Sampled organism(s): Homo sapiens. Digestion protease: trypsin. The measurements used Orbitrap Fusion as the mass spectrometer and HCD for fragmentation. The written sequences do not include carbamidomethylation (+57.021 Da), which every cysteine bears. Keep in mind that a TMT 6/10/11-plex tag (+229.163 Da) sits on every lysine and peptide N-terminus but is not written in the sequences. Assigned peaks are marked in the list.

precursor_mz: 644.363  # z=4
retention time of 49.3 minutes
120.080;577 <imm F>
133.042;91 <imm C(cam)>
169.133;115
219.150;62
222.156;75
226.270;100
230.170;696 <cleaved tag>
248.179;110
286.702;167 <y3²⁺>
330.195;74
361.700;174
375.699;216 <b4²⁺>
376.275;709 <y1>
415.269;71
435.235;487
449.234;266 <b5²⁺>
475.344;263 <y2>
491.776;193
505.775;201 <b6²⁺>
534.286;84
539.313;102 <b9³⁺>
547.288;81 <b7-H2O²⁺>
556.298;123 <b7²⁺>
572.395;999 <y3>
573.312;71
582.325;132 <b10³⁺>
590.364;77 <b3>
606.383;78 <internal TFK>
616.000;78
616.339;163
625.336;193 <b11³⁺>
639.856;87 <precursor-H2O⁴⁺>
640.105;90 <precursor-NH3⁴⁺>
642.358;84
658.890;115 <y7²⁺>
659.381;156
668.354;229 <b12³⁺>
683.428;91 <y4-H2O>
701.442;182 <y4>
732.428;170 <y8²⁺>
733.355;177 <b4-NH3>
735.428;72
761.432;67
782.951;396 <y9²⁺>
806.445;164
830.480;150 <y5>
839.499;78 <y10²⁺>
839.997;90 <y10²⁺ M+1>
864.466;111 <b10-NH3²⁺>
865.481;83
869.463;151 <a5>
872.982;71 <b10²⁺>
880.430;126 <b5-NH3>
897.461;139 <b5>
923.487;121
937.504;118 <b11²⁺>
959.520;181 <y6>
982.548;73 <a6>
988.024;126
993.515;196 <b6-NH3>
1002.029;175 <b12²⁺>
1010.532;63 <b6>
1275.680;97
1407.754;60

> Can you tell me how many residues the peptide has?
Its length is 15 residues.

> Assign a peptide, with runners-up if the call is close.
RGFCFITFKEEEPVK
ID confidence: secure
Could also be: nothing close